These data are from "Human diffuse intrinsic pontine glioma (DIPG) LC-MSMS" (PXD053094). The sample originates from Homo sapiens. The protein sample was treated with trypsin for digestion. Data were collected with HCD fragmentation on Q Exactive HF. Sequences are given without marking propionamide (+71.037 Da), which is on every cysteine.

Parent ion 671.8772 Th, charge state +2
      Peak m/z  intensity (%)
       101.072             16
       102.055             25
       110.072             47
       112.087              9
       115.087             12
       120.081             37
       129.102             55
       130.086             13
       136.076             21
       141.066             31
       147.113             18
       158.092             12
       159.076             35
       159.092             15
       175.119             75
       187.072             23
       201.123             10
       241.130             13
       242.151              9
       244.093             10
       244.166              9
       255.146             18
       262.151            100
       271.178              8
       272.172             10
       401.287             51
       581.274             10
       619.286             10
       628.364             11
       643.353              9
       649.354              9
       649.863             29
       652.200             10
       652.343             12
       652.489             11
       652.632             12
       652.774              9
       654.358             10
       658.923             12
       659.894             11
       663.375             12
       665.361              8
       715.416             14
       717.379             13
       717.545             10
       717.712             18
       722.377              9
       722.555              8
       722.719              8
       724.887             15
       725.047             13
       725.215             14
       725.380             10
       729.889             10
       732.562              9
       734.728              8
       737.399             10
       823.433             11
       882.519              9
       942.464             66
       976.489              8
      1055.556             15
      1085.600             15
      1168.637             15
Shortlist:
1. TREQLQADLLR	0.99
Mods: none
Formula: C56H99N19O19
Precursor error: +2.5 ppm
Intensity explained: 29%
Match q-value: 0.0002
Order taken from the database: T1-R2, E3-L5, Q6-D8
Assignments: 101.072 = immonium Q; 102.055 = immonium E; 112.087 = immonium R-17; 158.092 = y1-17; 175.119 = y1; 241.130 = b2-17; 271.178 = y2-17; 401.287 = y3; 663.375 = prec-17^2; 715.416 = y6; 942.464 = b8; 1055.556 = b9; 1085.600 = y9; 1168.637 = b10